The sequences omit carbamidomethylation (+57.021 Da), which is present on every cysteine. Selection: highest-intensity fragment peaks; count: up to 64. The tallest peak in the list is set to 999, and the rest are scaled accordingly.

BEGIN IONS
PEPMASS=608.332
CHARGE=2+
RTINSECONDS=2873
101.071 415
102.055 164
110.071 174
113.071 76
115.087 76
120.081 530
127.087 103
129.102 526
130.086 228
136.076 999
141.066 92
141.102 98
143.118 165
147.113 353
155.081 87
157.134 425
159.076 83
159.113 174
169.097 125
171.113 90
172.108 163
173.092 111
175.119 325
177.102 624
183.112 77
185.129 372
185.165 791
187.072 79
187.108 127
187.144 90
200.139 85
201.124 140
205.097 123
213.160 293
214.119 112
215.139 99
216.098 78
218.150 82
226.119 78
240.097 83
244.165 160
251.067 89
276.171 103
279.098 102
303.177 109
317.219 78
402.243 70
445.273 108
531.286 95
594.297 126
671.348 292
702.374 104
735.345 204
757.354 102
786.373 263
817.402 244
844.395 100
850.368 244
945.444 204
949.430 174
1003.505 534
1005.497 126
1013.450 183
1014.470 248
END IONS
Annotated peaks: 101.071 -> immonium Q, 102.055 -> immonium E, 129.102 -> y1-H2O, 130.086 -> y1-NH3, 147.113 -> y1, 185.165 -> a2, 213.160 -> b2, 317.219 -> y3, 445.273 -> y5, 702.374 -> y7, 817.402 -> y8, 1003.505 -> y10
Rank 1: IVSVDEQGAGIK (99%)
Modified residues: none; Theoretical neutral mass: 1214.6507 Da; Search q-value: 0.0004; From protein: Pyruvate kinase (D9Q98_002889, A0A9D4TUL5); Residues: 590-601; Protein's organism: Chlorella vulgaris; Residues the ladder does not order: I1-V2, S3-V4, E6-Q7, G8-A9, G10-I11

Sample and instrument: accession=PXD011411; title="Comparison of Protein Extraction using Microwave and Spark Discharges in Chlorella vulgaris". Sampled organism(s): Chlorella vulgaris. The sample was digested using trypsin. MS2 spectra: HCD, acquired on Q Exactive.